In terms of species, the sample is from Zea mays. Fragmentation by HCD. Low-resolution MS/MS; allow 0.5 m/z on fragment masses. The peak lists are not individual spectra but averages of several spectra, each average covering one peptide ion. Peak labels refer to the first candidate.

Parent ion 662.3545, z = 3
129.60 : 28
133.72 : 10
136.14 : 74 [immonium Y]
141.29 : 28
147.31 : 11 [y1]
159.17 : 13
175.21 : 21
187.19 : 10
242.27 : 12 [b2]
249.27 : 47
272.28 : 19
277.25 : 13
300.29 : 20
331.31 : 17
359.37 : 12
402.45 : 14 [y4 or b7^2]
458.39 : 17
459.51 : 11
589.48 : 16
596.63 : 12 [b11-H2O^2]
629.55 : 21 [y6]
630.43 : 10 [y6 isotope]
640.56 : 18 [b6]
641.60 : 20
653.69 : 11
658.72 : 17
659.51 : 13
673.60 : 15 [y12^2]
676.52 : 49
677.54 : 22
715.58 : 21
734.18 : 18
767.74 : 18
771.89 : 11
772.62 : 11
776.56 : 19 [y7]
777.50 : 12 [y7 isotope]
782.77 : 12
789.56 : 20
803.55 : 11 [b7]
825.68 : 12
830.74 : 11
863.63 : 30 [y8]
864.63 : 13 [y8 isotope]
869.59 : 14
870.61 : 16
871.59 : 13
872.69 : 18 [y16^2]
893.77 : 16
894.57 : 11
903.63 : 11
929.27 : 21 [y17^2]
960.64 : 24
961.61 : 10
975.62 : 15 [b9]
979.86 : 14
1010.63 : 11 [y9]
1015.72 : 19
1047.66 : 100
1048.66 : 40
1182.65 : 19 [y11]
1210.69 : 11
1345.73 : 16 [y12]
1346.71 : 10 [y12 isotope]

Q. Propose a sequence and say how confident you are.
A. {"KLEGLVYGDFSFARPSAK": 0.99}

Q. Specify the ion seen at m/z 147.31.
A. The signal at m/z 147.31 is annotated y1: the last residue (K), charge 1+.

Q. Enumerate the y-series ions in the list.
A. y1, y6, y7, y8, y9, y11, y12, y16 and y17.